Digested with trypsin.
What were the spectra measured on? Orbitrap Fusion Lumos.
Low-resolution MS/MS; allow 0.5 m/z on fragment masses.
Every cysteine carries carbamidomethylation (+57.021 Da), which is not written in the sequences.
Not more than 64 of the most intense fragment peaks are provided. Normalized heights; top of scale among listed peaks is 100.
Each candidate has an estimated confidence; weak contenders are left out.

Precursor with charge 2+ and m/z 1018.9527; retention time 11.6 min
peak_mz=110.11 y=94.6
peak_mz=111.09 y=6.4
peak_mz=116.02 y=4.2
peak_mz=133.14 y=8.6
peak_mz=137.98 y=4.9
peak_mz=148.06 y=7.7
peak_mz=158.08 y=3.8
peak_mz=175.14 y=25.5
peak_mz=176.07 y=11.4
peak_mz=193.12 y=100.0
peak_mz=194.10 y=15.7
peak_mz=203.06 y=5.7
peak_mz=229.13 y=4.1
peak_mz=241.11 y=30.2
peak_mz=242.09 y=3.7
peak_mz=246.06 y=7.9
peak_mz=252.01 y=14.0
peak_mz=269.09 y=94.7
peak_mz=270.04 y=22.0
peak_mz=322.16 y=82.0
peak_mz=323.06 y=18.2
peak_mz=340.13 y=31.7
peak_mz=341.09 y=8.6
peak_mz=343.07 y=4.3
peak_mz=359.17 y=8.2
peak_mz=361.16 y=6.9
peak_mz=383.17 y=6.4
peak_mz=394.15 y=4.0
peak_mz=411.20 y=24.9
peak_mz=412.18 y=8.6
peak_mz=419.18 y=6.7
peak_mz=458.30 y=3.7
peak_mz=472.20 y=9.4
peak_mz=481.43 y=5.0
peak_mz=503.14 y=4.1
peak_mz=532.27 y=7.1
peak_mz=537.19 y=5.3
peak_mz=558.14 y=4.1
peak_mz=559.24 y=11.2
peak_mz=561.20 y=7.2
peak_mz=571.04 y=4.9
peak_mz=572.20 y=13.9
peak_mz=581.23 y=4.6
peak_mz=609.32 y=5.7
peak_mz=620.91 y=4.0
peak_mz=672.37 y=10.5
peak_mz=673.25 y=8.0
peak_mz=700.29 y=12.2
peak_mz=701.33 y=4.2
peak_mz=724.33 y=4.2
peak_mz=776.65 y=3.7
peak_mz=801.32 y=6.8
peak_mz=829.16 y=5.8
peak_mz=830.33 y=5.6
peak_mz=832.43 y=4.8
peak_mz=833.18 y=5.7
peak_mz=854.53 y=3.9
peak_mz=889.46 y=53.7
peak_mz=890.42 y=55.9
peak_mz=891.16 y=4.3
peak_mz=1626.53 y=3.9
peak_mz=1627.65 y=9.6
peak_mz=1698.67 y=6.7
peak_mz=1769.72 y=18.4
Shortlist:
- HMAACEEFGDGCLSLLAR [secure]
PTMs: only the fixed ones | Formula: C84H133N25O28S3 | Monoisotopic mass: 2035.8914 Da | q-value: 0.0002
Peak labels:
peak_mz=110.11 y=94.6 assignment=none
peak_mz=111.09 y=6.4 assignment=none
peak_mz=116.02 y=4.2 assignment=none
peak_mz=133.14 y=8.6 assignment=none
peak_mz=137.98 y=4.9 assignment=none
peak_mz=148.06 y=7.7 assignment=none
peak_mz=158.08 y=3.8 assignment=y1-NH3
peak_mz=175.14 y=25.5 assignment=y1
peak_mz=176.07 y=11.4 assignment=none
peak_mz=193.12 y=100.0 assignment=none
peak_mz=194.10 y=15.7 assignment=none
peak_mz=203.06 y=5.7 assignment=none
peak_mz=229.13 y=4.1 assignment=y2-NH3
peak_mz=241.11 y=30.2 assignment=a2
peak_mz=242.09 y=3.7 assignment=none
peak_mz=246.06 y=7.9 assignment=y2
peak_mz=252.01 y=14.0 assignment=none
peak_mz=269.09 y=94.7 assignment=b2
peak_mz=270.04 y=22.0 assignment=none
peak_mz=322.16 y=82.0 assignment=b3-H2O
peak_mz=323.06 y=18.2 assignment=none
peak_mz=340.13 y=31.7 assignment=b3
peak_mz=341.09 y=8.6 assignment=none
peak_mz=343.07 y=4.3 assignment=none
peak_mz=359.17 y=8.2 assignment=y3
peak_mz=361.16 y=6.9 assignment=none
peak_mz=383.17 y=6.4 assignment=a4
peak_mz=394.15 y=4.0 assignment=b4-NH3
peak_mz=411.20 y=24.9 assignment=b4
peak_mz=412.18 y=8.6 assignment=b4 M+1
peak_mz=419.18 y=6.7 assignment=none
peak_mz=458.30 y=3.7 assignment=none
peak_mz=472.20 y=9.4 assignment=y4
peak_mz=481.43 y=5.0 assignment=none
peak_mz=503.14 y=4.1 assignment=none
peak_mz=532.27 y=7.1 assignment=none
peak_mz=537.19 y=5.3 assignment=none
peak_mz=558.14 y=4.1 assignment=none
peak_mz=559.24 y=11.2 assignment=y5
peak_mz=561.20 y=7.2 assignment=none
peak_mz=571.04 y=4.9 assignment=none
peak_mz=572.20 y=13.9 assignment=none
peak_mz=581.23 y=4.6 assignment=none
peak_mz=609.32 y=5.7 assignment=none
peak_mz=620.91 y=4.0 assignment=none
peak_mz=672.37 y=10.5 assignment=y6
peak_mz=673.25 y=8.0 assignment=none
peak_mz=700.29 y=12.2 assignment=b6
peak_mz=701.33 y=4.2 assignment=b6 M+1
peak_mz=724.33 y=4.2 assignment=none
peak_mz=776.65 y=3.7 assignment=none
peak_mz=801.32 y=6.8 assignment=a7
peak_mz=829.16 y=5.8 assignment=b7
peak_mz=830.33 y=5.6 assignment=none
peak_mz=832.43 y=4.8 assignment=y7
peak_mz=833.18 y=5.7 assignment=none
peak_mz=854.53 y=3.9 assignment=none
peak_mz=889.46 y=53.7 assignment=y8
peak_mz=890.42 y=55.9 assignment=none
peak_mz=891.16 y=4.3 assignment=none
peak_mz=1626.53 y=3.9 assignment=none
peak_mz=1627.65 y=9.6 assignment=none
peak_mz=1698.67 y=6.7 assignment=none
peak_mz=1769.72 y=18.4 assignment=none